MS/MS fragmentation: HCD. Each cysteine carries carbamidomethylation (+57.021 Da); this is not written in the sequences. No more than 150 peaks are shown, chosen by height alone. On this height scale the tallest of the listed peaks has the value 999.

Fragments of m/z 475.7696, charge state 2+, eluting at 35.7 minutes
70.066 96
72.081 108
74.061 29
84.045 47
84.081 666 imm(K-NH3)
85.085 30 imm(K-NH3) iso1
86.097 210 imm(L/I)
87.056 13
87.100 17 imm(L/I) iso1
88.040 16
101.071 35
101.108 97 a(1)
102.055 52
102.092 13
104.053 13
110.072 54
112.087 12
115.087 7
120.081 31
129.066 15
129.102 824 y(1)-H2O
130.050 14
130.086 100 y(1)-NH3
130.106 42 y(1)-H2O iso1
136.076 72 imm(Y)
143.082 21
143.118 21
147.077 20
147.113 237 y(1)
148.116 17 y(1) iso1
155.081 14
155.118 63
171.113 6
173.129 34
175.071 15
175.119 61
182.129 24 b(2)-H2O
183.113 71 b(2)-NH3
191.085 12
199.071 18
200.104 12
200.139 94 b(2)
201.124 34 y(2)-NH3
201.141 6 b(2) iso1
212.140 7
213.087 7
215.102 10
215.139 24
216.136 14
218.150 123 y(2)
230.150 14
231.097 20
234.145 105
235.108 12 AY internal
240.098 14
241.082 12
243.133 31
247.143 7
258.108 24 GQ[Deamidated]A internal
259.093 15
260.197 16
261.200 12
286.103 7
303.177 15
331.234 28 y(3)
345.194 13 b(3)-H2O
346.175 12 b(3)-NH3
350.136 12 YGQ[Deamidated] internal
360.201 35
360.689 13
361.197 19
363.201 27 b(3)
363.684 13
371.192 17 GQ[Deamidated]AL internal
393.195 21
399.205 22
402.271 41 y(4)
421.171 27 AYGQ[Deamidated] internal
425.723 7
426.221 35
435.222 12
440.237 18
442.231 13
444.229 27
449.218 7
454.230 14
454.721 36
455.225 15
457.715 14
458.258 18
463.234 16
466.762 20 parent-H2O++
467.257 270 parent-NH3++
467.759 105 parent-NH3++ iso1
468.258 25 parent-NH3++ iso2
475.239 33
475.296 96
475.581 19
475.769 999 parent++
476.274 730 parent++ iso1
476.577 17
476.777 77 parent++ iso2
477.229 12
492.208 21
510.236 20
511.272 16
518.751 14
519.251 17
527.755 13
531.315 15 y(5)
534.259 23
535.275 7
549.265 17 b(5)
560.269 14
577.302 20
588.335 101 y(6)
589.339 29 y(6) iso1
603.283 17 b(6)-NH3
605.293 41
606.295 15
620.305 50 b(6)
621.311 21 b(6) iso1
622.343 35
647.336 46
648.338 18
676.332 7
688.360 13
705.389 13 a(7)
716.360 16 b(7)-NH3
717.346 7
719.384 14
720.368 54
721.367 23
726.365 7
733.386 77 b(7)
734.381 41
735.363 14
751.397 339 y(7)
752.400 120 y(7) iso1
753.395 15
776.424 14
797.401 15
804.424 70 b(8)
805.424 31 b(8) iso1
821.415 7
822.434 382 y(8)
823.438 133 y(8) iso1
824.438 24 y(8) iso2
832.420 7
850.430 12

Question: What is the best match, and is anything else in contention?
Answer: KAYGQ[Deamidated]ALAK (very strong, 99%)

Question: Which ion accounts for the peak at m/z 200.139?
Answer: You are looking at b(2) at m/z 200.139, which corresponds to the first 2 residues (KA), charge 1+.